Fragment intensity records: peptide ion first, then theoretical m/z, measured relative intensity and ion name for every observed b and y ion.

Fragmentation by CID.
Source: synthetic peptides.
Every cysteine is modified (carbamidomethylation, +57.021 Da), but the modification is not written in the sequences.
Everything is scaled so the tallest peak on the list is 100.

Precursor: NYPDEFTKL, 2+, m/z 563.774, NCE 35
849.4352 <100> [y7]
498.2271 <42> [b8++]
278.1135 <24> [b2]
425.2213 <12> [y7++]
506.7529 <8> [y8++]
490.1932 <6> [b4]
867.3519 <5> [b7]
260.1969 <2> [y2]
361.2445 <2> [y3]
995.4469 <2> [b8]
375.1663 <1> [b3]
376.6949 <1> [y6++]
619.2358 <1> [b5]
637.3555 <1> [y5]
752.3825 <1> [y6]
766.3043 <1> [b6]

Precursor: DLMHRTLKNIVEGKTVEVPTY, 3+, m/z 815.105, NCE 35
380.1816 <100> [y3]
754.4061 <89> [b13++]
983.0330 <78> [b17++]
725.8954 <56> [b12++]
611.8399 <44> [b10++]
661.3741 <44> [b11++]
918.5117 <33> [b16++]
724.8852 <22> [y13++]
993.5251 <22> [y9]
1122.5677 <22> [y10]
1131.6173 <22> [b20++]
434.2289 <11> [b7++]
498.2764 <11> [b8++]
667.8638 <11> [y12++]
707.3610 <11> [y6]
788.9327 <11> [y14++]
995.5455 <11> [b8]
1221.6361 <11> [y11]
1222.6725 <11> [b10]

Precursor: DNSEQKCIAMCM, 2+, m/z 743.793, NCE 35
1177.4977 <100> [b10]
975.4200 <65> [b8]
1046.4572 <63> [b9]
669.2678 <62> [b11++]
310.0890 <58> [y2]
441.1295 <30> [y3]
512.1666 <25> [y4]
686.2798 <15> [y11++]
589.2524 <14> [b10++]
1041.4348 <14> [y8]
913.3762 <11> [y7]
702.3053 <9> [b6]
785.2813 <9> [y6]
574.2103 <8> [b5]
629.2584 <7> [y10++]
862.3359 <7> [b7]
625.2506 <5> [y5]
446.1518 <3> [b4]
523.7322 <3> [b9++]
521.2211 <2> [y8++]
585.7424 <2> [y9++]
1170.4774 <2> [y9]
1257.5094 <2> [y10]
230.0771 <1> [b2]

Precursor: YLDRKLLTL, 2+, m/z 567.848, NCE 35
502.3004 <100> [b8++]
902.5458 <100> [b7]
451.7766 <51> [b7++]
789.4617 <49> [b6]
233.1496 <45> [y2]
743.5138 <33> [y6]
858.5407 <31> [y7]
676.3777 <25> [b5]
372.2605 <24> [y6++]
392.1816 <20> [b3]
277.1547 <18> [b2]
486.3160 <18> [y8++]
429.7740 <12> [y7++]
548.2827 <10> [b4]
346.2336 <8> [y3]
395.2345 <8> [b6++]
587.4127 <4> [y5]
1003.5935 <4> [b8]
459.3177 <2> [y4]
971.6248 <2> [y8]

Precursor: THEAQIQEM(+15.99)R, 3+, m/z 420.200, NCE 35
451.1969 <100> [y3]
579.2555 <98> [y4]
567.2521 <92> [b5]
340.6718 <86> [b6++]
404.7010 <68> [b7++]
346.6734 <47> [y5++]
290.1314 <31> [y4++]
284.1297 <30> [b5++]
680.3362 <20> [b6]
322.1544 <16> [y2]
469.2223 <16> [b8++]
410.7027 <15> [y6++]
692.3396 <14> [y5]
439.1936 <10> [b4]
542.7401 <5> [b9++]
510.7426 <4> [y8++]
175.1190 <3> [y1]
226.1021 <3> [y3++]
368.1565 <3> [b3]
239.1139 <2> [b2]
808.3948 <2> [b7]
446.2213 <1> [y7++]

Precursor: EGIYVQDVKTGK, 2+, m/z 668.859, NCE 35
775.4308 <100> [y7]
874.4993 <74> [y8]
1037.5626 <58> [y9]
519.2849 <44> [y9++]
532.3453 <42> [y5]
647.3723 <40> [y6]
575.8270 <28> [y10++]
604.3377 <26> [y11++]
433.2769 <23> [y4]
305.1819 <21> [y3]
300.1554 <14> [b3]
805.3727 <14> [b7]
562.2871 <12> [b5]
463.2187 <9> [b4]
904.4411 <9> [b8]
437.7533 <7> [y8++]
516.7717 <7> [b9++]
1032.5360 <7> [b9]
1133.5837 <7> [b10]
690.3457 <5> [b6]
1190.6052 <5> [b11]
204.1343 <2> [y2]
388.2191 <2> [y7++]
595.8062 <2> [b11++]

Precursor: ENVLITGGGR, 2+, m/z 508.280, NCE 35
447.2310 <100> [y5]
560.3151 <45> [y6]
673.3992 <32> [y7]
346.1833 <30> [y4]
569.3293 <14> [b5]
343.1612 <12> [b3]
456.2453 <10> [b4]
772.4676 <7> [y8]
244.0928 <6> [b2]
670.3770 <5> [b6]
289.1619 <4> [y3]
386.7374 <2> [y8++]

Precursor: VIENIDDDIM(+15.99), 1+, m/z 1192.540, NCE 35
1027.4943 <100> [b9]
914.4102 <58> [b8]
799.3832 <18> [b7]
684.3563 <17> [b6]
851.3452 <17> [y7]
980.3877 <16> [y8]
569.3293 <12> [b5]
624.2181 <4> [y5]
737.3022 <2> [y6]
1093.4718 <2> [y9]

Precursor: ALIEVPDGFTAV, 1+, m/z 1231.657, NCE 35
706.3406 <100> [y7]
1114.5779 <29> [b11]
942.4931 <26> [b9]
805.4091 <16> [y8]
1043.5408 <15> [b10]
934.4517 <7> [y9]
526.3235 <4> [b5]
795.4247 <3> [b8]
427.2551 <2> [b4]
738.4033 <2> [b7]
1047.5356 <2> [y10]

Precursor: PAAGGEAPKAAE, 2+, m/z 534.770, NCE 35
900.4421 <100> [y10]
829.4050 <66> [y9]
515.2824 <63> [y5]
554.2569 <60> [b7]
586.3195 <46> [y6]
483.2198 <45> [b6]
772.3835 <30> [y8]
461.2431 <29> [b11++]
425.7245 <28> [b10++]
240.1343 <23> [b3]
169.0972 <21> [b2]
971.4792 <21> [y11]
779.4046 <19> [b9]
921.4789 <19> [b11]
715.3621 <17> [y7]
297.1557 <14> [b4]
850.4418 <13> [b10]
354.1772 <8> [b5]
486.2433 <8> [y11++]
418.2296 <7> [y4]
219.0975 <6> [y2]
290.1347 <5> [y3]
450.7247 <5> [y10++]
651.3097 <4> [b8]
390.2060 <3> [b9++]

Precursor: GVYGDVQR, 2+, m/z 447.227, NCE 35
369.1825 <100> [y6++]
737.3577 <25> [y6]
157.0972 <24> [b2]
574.2944 <12> [y5]
591.2773 <9> [b6]
259.1401 <8> [y4++]
418.7167 <6> [y7++]
719.3359 <5> [b7]
320.1605 <4> [b3]
402.2459 <4> [y3]
377.1819 <3> [b4]
517.2729 <3> [y4]
175.1190 <2> [y1]
303.1775 <2> [y2]

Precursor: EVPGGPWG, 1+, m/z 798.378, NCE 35
570.2671 <100> [y6]
359.1714 <3> [y3]
723.3461 <2> [b7]
416.1928 <1> [y4]

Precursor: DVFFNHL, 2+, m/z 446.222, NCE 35
677.3406 <100> [y5]
215.1026 <31> [b2]
530.2722 <24> [y4]
339.1739 <15> [y5++]
362.1711 <10> [b3]
383.2037 <6> [y3]
509.2395 <2> [b4]
760.3413 <1> [b6]